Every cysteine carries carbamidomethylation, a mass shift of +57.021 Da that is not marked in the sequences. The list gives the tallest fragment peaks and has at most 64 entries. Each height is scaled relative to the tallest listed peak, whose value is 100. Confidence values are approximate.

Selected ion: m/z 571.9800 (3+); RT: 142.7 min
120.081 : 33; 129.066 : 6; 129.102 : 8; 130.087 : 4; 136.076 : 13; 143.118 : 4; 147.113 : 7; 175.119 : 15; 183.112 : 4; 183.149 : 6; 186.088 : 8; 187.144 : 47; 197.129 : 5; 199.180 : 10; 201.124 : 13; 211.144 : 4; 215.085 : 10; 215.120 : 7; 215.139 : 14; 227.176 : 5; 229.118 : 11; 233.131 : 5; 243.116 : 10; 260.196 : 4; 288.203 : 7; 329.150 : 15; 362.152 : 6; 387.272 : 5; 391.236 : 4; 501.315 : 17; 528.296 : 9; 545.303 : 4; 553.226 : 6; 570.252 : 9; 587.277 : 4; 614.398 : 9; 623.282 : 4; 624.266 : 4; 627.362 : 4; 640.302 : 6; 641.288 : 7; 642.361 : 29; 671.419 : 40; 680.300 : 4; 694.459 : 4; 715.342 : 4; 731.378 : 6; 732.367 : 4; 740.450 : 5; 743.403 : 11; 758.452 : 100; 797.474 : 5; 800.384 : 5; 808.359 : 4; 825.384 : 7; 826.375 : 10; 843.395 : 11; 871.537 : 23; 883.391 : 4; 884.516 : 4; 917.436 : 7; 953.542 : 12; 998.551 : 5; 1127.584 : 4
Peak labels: y1 at 175.119; y2 at 288.203; y3 at 387.272; y4 at 501.315; y5 at 614.398; y6 at 671.419; y7 at 758.452; y8 at 871.537; b5 at 587.277; b7 at 715.342; b8 at 843.395; b5-NH3 at 570.252; b6-H2O at 640.302; b6-NH3 at 641.288; b8-H2O at 825.384; b8-NH3 at 826.375; internal AG at 129.066; internal IS-H2O at 183.112; internal GQ at 186.088; internal IS at 201.124
Best candidate: (carb)-QATKDAGQISGLNVLR
Conf.: 0.99
Modifications: carbamylation on the N-terminus | Elemental formula: C71H124N24O25 | Precursor mass error: +0.7 ppm | Matched intensity: 45% | Backbone bonds with an ion: 10 of 15 | Protein match: Stress-70 protein, mitochondrial (HSPA9, P38646)

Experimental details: Species of origin: Homo sapiens. Conditions of this sample: strain: HEK293T; material: cells; method: Q Exactive, data-dependent MS/MS. The digest was prepared with trypsin. How were the ions fragmented? By HCD.